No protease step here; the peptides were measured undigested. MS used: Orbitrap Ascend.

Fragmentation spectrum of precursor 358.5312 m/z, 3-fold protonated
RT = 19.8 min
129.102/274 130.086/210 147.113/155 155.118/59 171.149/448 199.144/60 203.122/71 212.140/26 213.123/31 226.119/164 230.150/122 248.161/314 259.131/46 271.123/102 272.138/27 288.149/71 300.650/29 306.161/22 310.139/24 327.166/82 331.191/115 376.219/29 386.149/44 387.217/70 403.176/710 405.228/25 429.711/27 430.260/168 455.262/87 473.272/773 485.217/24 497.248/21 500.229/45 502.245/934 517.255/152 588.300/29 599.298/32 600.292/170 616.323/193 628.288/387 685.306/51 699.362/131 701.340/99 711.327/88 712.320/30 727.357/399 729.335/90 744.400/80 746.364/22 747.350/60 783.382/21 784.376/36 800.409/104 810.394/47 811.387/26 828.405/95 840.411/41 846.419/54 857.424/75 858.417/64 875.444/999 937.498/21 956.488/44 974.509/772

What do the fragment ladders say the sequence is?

Taking the precursor at m/z 358.5312 with its charge of 3+, we get a neutral mass of 1072.572 Da.

For the y series, read from the C-terminus and start from water plus a proton (19.018):
y1 147.113: +128.095 = K
y2 248.161: +101.048 = T
y3 376.219: +128.058 = Q
y4 473.272: +97.053 = P
y5 588.300: +115.028 = D
y6 744.400: +156.100 = R
y7 875.444: +131.044 = M
y8 974.509: +99.065 = V
The gap from the last y ion to the whole peptide (MH+) is 99.07, which corresponds to V

Answer: the peptide is VVMRDPQTK, with calculated mass 1072.570 Da.

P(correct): 99%
Peak labels: y1 +K at 147.11; y2 +T at 248.16; y3 +Q at 376.22; y4 +P at 473.27; y5 +D at 588.30; y6 +R at 744.40; y7 +M at 875.44; y8 +V at 974.51; b2 +VV at 199.14; y1-H2O at 129.10; y1-NH3 at 130.09; y2-H2O at 230.15; y4-H2O at 455.26; y7-H2O at 857.42; y7-NH3 at 858.42; y7-NH3++ at 429.71; a2 at 171.15; PQ internal at 226.12; RD internal at 272.14; MR internal at 288.15; PQT internal at 327.17; VMR internal at 387.22; MRD internal at 403.18; RDPQ internal at 497.25; MRDP internal at 500.23; VMRD internal at 502.25